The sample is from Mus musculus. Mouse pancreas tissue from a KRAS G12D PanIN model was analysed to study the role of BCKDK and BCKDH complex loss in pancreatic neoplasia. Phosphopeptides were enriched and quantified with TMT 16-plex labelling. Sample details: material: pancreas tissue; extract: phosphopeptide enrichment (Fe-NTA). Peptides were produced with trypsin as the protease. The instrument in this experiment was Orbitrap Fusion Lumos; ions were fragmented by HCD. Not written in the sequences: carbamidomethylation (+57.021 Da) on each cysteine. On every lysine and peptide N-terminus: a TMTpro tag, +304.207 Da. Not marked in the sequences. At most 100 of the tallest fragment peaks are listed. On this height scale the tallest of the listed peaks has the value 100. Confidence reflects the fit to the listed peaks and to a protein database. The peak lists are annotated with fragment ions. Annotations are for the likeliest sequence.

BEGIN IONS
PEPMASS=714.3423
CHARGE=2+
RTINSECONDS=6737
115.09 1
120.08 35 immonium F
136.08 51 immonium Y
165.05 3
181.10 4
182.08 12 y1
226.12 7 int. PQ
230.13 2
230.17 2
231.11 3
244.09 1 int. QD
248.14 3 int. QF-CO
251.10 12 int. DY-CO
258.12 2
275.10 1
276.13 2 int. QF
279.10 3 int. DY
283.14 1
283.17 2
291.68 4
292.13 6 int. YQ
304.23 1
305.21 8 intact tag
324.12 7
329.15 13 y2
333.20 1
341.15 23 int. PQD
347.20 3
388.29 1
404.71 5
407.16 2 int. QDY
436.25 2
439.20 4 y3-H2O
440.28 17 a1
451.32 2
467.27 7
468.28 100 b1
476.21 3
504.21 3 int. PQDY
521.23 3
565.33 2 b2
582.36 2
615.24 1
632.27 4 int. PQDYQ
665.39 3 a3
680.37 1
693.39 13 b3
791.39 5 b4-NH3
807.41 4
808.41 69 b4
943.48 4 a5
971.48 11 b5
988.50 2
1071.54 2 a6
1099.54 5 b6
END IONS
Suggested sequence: YPQDYQFY
Posterior probability: 0.99
Modifications: only the fixed ones
Elemental formula: C63[13C]7H91N11[15N]2O19
Precursor mass error: -2.0 ppm
Cleavages seen: 7 of 7
Taxon: Mus musculus
Peptide ends: one end was not made by the enzyme
Residues the ladder does not order: none